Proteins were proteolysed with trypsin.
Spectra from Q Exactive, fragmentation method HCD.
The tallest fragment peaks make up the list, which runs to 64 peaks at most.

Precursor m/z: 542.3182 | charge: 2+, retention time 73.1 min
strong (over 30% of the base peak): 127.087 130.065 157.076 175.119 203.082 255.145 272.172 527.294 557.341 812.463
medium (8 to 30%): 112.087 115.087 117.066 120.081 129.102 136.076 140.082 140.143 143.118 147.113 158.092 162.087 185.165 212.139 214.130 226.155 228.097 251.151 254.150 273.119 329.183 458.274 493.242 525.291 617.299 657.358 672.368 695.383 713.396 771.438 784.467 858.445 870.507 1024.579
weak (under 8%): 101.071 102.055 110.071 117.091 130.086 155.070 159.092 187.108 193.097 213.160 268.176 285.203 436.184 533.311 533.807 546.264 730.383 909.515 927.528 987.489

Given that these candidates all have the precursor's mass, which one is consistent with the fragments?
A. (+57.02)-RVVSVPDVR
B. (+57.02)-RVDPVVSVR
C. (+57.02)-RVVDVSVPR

C; (+57.02)-RVVDVSVPR.

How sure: good
Labelled peaks:
  557.341 y_5
  255.145 y_2-NH3
  527.294 b_4
  175.119 y_1
  812.463 b_7
  272.172 y_2
  771.438 y_7
  784.467 a_7
  112.087 immonium R-NH3
  713.396 b_6
  870.507 y_8
  158.092 y_1-NH3
  672.368 y_6
  214.130 b_1
  458.274 y_4
  695.383 b_6-H2O
  533.807 parent-NH3^2
  285.203 a_2
  909.515 b_8
  533.311 parent-H2O^2